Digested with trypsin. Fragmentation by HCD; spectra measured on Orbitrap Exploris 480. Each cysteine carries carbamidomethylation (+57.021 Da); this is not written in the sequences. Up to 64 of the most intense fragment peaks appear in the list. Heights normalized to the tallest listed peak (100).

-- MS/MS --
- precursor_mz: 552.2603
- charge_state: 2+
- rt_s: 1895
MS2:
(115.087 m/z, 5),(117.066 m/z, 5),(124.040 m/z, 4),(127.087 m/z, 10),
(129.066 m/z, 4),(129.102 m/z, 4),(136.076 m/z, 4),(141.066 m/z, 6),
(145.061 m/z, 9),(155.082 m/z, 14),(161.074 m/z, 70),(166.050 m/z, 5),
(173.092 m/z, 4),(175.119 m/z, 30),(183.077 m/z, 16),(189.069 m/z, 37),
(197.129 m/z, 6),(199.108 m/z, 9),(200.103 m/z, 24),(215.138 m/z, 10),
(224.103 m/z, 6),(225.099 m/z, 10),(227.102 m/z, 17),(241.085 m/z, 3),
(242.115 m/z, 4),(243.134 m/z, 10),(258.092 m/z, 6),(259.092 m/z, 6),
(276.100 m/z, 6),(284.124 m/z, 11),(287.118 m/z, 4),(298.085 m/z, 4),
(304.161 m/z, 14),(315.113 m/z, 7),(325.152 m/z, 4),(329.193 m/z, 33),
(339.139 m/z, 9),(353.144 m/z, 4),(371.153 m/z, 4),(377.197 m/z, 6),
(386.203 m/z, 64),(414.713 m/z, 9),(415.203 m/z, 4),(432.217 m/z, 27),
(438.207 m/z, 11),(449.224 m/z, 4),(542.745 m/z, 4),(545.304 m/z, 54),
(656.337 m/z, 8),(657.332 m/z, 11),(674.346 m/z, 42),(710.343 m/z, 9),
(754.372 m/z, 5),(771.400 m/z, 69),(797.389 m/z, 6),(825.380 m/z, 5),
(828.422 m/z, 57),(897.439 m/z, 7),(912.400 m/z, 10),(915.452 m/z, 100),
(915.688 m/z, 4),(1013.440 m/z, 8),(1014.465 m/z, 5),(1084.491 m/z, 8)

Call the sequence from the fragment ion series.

The precursor m/z of 552.2603 at charge 2+ translates to a neutral mass of 1102.506 Da.

Reading from the C-terminal end, the y series starts at water plus a proton (19.018):
y1 175.119: +156.101 = R
y2 304.161: +129.042 = E
y3 432.217: +128.056 = Q
y4 545.304: +113.087 = L/I
y5 674.346: +129.042 = E
y6 771.400: +97.054 = P
y7 828.422: +57.022 = G
y8 915.452: +87.030 = S
Last y ion to whole peptide (MH+): 188.06 = a gap consistent with G + M, or S + T

b series | from N-terminus | start H+ (1.007):
b2 189.069: +188.062 = a gap consistent with G + M, or S + T
b3 276.100: +87.031 = S

Together the steps give (188.062 Da)SGPELQER, with each open stretch written as its mass. Read L as L or I.

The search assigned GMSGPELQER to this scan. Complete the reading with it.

Gap 188.062 -> GM (188.062)
Total: 1102.508 Da calculated, 1102.506 Da from the precursor.

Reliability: near certain
Identified fragments:
int(SG-CO) 117.066
int(GP-CO) 127.087
int(SG) 145.061
int(GP) 155.082
a2 161.074
y1 175.119
b2 189.069
int(PE-CO) 199.108
int(EL-CO) 215.138
int(SGP-H2O) 224.103
int(PE) 227.102
int(SGP) 242.115
int(EL) 243.134
b3-H2O 258.092
b3 276.100
int(GPE) 284.124
y2 304.161
b4-H2O 315.113
int(SGPE) 371.153
y6-H2O 2+ 377.197
y6 2+ 386.203
y7 2+ 414.713
y3 432.217
y8-H2O 2+ 449.224
y4 545.304
y5-H2O 656.337
y5 674.346
y6-NH3 754.372
y6 771.400
y7 828.422
y8-H2O 897.439
y8 915.452